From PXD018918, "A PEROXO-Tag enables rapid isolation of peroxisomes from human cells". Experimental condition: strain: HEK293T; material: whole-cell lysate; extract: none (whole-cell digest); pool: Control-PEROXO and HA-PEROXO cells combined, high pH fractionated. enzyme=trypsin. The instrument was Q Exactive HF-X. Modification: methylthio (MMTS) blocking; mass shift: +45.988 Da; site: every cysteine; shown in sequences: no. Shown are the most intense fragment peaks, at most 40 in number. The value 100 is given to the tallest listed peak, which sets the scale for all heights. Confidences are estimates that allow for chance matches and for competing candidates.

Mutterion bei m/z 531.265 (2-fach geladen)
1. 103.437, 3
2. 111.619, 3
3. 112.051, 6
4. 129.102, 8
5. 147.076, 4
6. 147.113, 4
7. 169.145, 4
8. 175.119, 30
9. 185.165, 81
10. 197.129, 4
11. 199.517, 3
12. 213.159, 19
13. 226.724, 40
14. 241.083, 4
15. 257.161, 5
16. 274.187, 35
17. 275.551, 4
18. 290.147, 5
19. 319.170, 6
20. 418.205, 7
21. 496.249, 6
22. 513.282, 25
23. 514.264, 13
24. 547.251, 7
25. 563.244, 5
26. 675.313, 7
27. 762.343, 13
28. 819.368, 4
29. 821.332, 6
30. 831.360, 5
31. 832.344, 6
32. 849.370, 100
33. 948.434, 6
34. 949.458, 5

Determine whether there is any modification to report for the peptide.
Negative.

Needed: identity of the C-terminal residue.
Arginine (R).

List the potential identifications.
1) LVSSQEQDR	99%

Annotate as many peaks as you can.
175.12 -> y1; 185.17 -> a2; 213.16 -> b2; 290.15 -> y2; 418.21 -> y3; 547.25 -> y4; 675.31 -> y5; 762.34 -> y6; 831.36 -> y7-H2O; 832.34 -> y7-NH3; 849.37 -> y7; 948.43 -> y8

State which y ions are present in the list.
y1, y2, y3, y4, y5, y6, y7 and y8.

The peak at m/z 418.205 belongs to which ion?
It is y3 at m/z 418.205: the last 3 residues (QDR), charge 1+.